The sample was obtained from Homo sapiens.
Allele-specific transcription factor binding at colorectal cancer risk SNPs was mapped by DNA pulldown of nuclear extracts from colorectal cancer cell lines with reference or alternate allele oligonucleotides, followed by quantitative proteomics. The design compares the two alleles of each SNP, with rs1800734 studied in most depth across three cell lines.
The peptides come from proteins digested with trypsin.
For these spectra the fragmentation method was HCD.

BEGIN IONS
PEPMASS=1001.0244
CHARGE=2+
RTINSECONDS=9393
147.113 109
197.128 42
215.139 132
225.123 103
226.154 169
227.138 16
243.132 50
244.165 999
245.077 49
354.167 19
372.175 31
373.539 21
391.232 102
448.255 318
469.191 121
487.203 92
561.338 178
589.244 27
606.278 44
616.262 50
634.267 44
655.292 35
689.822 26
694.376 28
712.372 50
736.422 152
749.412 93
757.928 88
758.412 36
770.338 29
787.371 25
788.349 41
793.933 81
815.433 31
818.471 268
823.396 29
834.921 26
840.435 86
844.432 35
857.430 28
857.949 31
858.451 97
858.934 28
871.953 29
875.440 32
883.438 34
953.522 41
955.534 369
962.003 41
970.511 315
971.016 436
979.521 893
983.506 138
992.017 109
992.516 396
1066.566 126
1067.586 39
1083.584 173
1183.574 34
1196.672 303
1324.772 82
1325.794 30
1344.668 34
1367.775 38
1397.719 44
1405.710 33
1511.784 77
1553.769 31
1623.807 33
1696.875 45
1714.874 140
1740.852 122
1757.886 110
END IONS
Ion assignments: 147.113 -> y1, 215.139 -> a2, 225.123 -> b2-H2O, 226.154 -> y2-H2O, 227.138 -> y2-NH3, 243.132 -> b2, 244.165 -> y2, 245.077 -> int(ED), 354.167 -> b3-H2O, 372.175 -> b3, 391.232 -> y3, 448.255 -> y4, 469.191 -> b4-H2O, 487.203 -> b4, 561.338 -> y5, 606.278 -> a5, 616.262 -> b5-H2O, 634.267 -> b5, 749.412 -> y13-NH3++, 757.928 -> y13++, 787.371 -> b6-H2O, 788.349 -> b6-NH3, 815.433 -> y14++, 818.471 -> y8, 955.534 -> y9, 992.017 -> precursor-H2O++, 992.516 -> precursor-NH3++, 1066.566 -> y10-NH3, 1083.584 -> y10, 1183.574 -> b9, 1196.672 -> y11, 1367.775 -> y12, 1553.769 -> b13, 1740.852 -> b15-NH3, 1757.886 -> b15
Proposed sequence: ELEDFK(carb)LQHGSILGFPK, 99%
Modifications: carbamylation on K6 | Chemical formula: C92H141N23O27 | Calculated monoisotopic mass: 2000.0367 Da | Precursor error: -1.2 ppm | Observed mass: 2000.034 Da | Order not fixed by the main ion series: E1-L2, G10-I12